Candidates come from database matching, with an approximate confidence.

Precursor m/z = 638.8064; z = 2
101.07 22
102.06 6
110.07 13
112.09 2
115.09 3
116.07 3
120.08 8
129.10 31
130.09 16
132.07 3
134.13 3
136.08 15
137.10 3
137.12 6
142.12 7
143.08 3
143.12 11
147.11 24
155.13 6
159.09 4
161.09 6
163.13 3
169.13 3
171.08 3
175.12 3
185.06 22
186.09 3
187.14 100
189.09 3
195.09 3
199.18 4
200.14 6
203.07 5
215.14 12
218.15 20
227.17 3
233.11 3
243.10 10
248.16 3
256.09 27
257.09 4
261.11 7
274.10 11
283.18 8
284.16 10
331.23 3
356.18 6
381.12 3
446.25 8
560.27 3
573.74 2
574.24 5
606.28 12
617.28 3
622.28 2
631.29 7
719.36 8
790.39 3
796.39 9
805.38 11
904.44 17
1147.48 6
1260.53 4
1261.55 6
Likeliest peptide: DSAVNAIC[Carbamidomethyl]YGAK[Label:13C(6)15N(2)] (confident, 99%)
Elemental formula: C47[13C]6H85N13[15N]2O19S; Calculated mass: 1275.6009 Da; Protein: H/ACA ribonucleoprotein complex subunit DKC1 (DKC1, O60832)
Fragment ions:
101.07 22 none
102.06 6 none
110.07 13 none
112.09 2 none
115.09 3 none
116.07 3 none
120.08 8 none
129.10 31 none
130.09 16 none
132.07 3 none
134.13 3 none
136.08 15 Y immonium
137.10 3 none
137.12 6 y1-H2O+
142.12 7 none
143.08 3 none
143.12 11 none
147.11 24 none
155.13 6 y1+
159.09 4 none
161.09 6 none
163.13 3 none
169.13 3 none
171.08 3 none
175.12 3 none
185.06 22 b2-H2O+
186.09 3 none
187.14 100 none
189.09 3 none
195.09 3 none
199.18 4 none
200.14 6 none
203.07 5 b2+
215.14 12 none
218.15 20 none
227.17 3 none
233.11 3 none
243.10 10 none
248.16 3 none
256.09 27 b3-H2O+
257.09 4 none
261.11 7 none
274.10 11 b3+
283.18 8 y3+
284.16 10 none
331.23 3 none
356.18 6 none
381.12 3 int(C[Carbamidomethyl]YG)
446.25 8 y4+
560.27 3 none
573.74 2 none
574.24 5 none
606.28 12 y5+
617.28 3 none
622.28 2 none
631.29 7 none
719.36 8 y6+
790.39 3 y7+
796.39 9 none
805.38 11 none
904.44 17 y8+
1147.48 6 none
1260.53 4 none
1261.55 6 none

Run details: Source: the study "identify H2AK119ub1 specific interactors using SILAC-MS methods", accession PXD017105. The sample material stems from Homo sapiens. The sample: strain: HEK293T; material: nuclear extract pull-down; extract: mononucleosome pull-down, in-gel digest; bait: H2AK119ub1 mononucleosome and unmodified H2A mononucleosome mixed. Proteins were digested with trypsin. Spectra were acquired by HCD fragmentation; the instrument was Q Exactive.